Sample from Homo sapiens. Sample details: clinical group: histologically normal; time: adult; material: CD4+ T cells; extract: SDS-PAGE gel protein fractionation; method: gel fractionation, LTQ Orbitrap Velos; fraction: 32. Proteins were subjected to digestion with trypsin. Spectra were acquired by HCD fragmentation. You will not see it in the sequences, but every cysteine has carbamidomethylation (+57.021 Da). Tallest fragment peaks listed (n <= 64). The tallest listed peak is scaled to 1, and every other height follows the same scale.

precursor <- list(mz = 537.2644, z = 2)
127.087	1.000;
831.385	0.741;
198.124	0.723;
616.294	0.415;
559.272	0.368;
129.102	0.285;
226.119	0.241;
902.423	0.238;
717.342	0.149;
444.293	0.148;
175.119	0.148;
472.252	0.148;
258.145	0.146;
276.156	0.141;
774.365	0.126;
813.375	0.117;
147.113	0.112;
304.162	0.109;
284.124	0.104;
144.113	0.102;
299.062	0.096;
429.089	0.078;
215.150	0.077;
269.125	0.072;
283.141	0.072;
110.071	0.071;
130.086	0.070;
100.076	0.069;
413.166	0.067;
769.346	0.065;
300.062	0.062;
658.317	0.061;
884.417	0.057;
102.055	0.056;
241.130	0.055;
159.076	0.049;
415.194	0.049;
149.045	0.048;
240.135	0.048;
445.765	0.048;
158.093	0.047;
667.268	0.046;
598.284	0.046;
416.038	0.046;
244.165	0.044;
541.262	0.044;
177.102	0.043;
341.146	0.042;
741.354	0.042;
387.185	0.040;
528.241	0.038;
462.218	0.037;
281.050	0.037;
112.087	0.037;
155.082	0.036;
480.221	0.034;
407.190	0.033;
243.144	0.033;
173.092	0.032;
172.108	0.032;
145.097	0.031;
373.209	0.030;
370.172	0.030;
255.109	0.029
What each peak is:
147.113,y1 +K
276.156,y2 +E
462.218,y4 +GE
559.272,y5 +P
616.294,y6 +G
717.342,y7 +T
774.365,y8 +G
831.385,y9 +G
902.423,y10 +A
172.108,b1 +[Carbamyl]-K
243.144,b2 +A
129.102,y1-H2O
130.086,y1-NH3
258.145,y2-H2O
387.185,y3-H2O
541.262,y5-H2O
598.284,y6-H2O
813.375,y9-H2O
407.190,y9-H2O++
884.417,y10-H2O
226.119,b2-NH3
283.141,b3-NH3
144.113,a1
215.150,a2
127.087,internal GP-CO
155.082,internal GP
159.076,internal GT
284.124,internal PGE
341.146,internal GPGE
413.166,internal PGEE
102.055,Imm-E
Proposed peptide: [Carbamyl]-KAGGTGPGEEK (very high)
Formula: C43H72N14O18
Theoretical neutral mass: 1072.5149 Da
Mass error: -0.6 ppm
Intensity explained: 66%
Cleavages seen: 9 of 10
Observed mass: 1072.514 Da